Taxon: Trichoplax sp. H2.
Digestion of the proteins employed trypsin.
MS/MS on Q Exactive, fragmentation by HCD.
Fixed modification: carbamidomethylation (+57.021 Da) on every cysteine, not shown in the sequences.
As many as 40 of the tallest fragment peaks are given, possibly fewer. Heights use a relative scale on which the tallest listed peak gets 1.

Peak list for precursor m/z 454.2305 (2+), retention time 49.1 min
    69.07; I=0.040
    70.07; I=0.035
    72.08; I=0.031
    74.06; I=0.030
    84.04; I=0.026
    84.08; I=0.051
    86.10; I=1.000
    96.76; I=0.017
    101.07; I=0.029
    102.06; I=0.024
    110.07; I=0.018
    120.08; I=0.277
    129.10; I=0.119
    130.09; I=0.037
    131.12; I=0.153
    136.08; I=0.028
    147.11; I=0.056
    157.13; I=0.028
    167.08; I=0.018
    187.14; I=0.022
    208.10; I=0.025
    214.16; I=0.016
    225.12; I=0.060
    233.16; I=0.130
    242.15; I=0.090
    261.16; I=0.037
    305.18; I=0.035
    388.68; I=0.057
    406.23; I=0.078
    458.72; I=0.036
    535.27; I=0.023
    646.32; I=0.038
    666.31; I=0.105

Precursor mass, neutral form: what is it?
Evaluating 2 × (m/z − 1.00728) gives 906.446 Da.

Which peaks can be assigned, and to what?
147.11 is y1 | 305.18 is y3 | 406.23 is y4 | 535.27 is y5 | 666.31 is y6 | 242.15 is b2 | 129.10 is y1-H2O | 130.09 is y1-NH3 | 388.68 is y7-H2O++ | 225.12 is b2-NH3 | 214.16 is a2 | 74.06 is imm T | 84.04 is imm E-H2O | 84.08 is imm K-NH3 | 86.10 is imm L/I | 101.07 is imm Q | 102.06 is imm E

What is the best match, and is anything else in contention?
IQMETGTK
ID confidence: 99%
Lower-ranked matches: n/a

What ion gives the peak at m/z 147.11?
The m/z 147.11 peak is y1, meaning the last residue (K), charge 1+.

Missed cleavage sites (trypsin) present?
None were missed.